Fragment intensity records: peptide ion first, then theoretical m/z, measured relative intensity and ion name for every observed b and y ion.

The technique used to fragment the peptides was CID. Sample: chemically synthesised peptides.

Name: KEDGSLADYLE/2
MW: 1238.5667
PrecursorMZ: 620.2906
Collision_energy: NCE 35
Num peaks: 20
258.145 1 b2
261.145 26 y2
373.172 4 b3
408.690 2 b8(2+)
424.208 11 y3
430.193 2 b4
490.222 19 b9(2+)
517.225 12 b5
539.235 23 y4
546.764 81 b10(2+)
610.272 9 y5
630.309 19 b6
701.346 44 b7
723.356 9 y6
810.388 2 y7
816.373 31 b8
867.409 3 y8
979.437 91 b9
982.436 4 y9
1092.521 100 b10

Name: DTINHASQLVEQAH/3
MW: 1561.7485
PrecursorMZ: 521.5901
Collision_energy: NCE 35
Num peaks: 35
156.077 8 y1
217.082 3 b2
227.114 4 y2
242.611 2 y4(2+)
292.145 12 y5(2+)
326.656 2 b6(2+)
330.166 2 b3
348.687 11 y6(2+)
355.172 8 y3
370.172 3 b7(2+)
412.717 7 y7(2+)
434.201 23 b8(2+)
444.209 5 b4
456.233 7 y8(2+)
484.215 100 y4
490.743 67 b9(2+)
491.751 53 y9(2+)
540.278 84 b10(2+)
560.281 3 y10(2+)
581.268 3 b5
583.283 58 y5
604.799 11 b11(2+)
617.302 13 y11(2+)
652.305 10 b6
668.828 8 b12(2+)
673.844 28 y12(2+)
696.367 23 y6
704.347 9 b13(2+)
724.368 2 y13(2+)
739.337 7 b7
824.426 1 y7
867.396 14 b8
980.480 15 b9
982.495 2 y9
1079.548 2 b10

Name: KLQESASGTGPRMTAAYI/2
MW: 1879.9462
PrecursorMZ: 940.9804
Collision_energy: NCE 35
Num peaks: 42
295.165 3 y2
366.202 2 y3
370.245 3 b3
437.239 1 y4
480.243 2 b10(2+)
499.287 3 b4
528.770 3 b11(2+)
538.287 1 y5
540.779 3 y10(2+)
586.320 3 b5
612.806 3 y12(2+)
648.324 1 y13(2+)
657.357 7 b6
669.328 4 y6
672.340 10 b13(2+)
722.864 10 b14(2+)
744.389 14 b7
756.362 3 y15(2+)
758.383 18 b15(2+)
793.901 49 b16(2+)
801.410 9 b8
820.391 6 y16(2+)
825.429 8 y7
875.433 100 b17(2+)
876.933 28 y17(2+)
902.458 11 b9
922.482 84 y8
959.479 3 b10
979.503 21 y9
1056.532 2 b11
1080.551 9 y10
1137.572 19 y11
1212.633 4 b12
1224.604 27 y12
1295.641 12 y13
1343.674 4 b13
1382.673 24 y14
1444.721 2 b14
1511.716 11 y15
1515.758 2 b15
1639.774 7 y16
1752.859 6 y17